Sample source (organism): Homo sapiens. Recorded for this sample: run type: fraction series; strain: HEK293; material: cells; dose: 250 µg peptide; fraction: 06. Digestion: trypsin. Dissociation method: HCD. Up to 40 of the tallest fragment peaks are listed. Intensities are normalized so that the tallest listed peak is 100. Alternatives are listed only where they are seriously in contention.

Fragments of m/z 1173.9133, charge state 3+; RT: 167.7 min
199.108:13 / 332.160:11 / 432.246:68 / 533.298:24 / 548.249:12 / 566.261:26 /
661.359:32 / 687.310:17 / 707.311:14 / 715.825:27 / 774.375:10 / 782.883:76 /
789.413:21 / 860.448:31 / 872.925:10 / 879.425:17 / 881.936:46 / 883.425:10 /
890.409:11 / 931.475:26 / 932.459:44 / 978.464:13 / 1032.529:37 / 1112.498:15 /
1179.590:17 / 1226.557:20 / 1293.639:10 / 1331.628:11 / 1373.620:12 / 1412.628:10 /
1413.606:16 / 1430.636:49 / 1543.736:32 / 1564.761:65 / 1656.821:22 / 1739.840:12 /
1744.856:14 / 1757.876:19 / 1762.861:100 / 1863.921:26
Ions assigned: 432.246 [y4]; 533.298 [y5 +T]; 661.359 [y7 +GA]; 789.413 [y8 +Q]; 860.448 [y9 +A]; 931.475 [y10 +A]; 1032.529 [y11 +T]; 1179.590 [y12 +F]; 1293.639 [y13 +N]; 1564.761 [y16 +PSS]; 782.883 [y16++]; 1762.861 [y18 +PT]; 881.936 [y18++]; 1863.921 [y19 +T]; 932.459 [y19++]; 332.160 [b3 +PFS]; 566.261 [b5 +FS]; 1112.498 [b11]; 1226.557 [b12 +N]; 1373.620 [b13 +F]; 1430.636 [b14 +G]; 1543.736 [b15 +I]; 1656.821 [b16 +I]; 1757.876 [b17 +T]; 774.375 [y16-NH3++]; 1744.856 [y18-H2O]; 872.925 [y18-H2O++]; 548.249 [b5-H2O]; 890.409 [b9-H2O]; 1412.628 [b14-H2O]; 1413.606 [b14-NH3]; 1739.840 [b17-H2O]; 199.108 [internal-TP]
Call: PFSFSPSGTGFNFGIITPTPSSNFTAAQGATPSTK, probability 99%
Modifications: none | Formula: C160H235N39O51 | Calculated monoisotopic mass: 3518.6994 Da | Precursor error: +5.3 ppm | Source protein: Nuclear pore complex protein Nup214 (NUP214, P35658) | Taxon: Homo sapiens | Order not shown by the fragments: P1-S3, F4-S5, P6-F11, P18-T19, P20-S22, G29-A30, P32-K35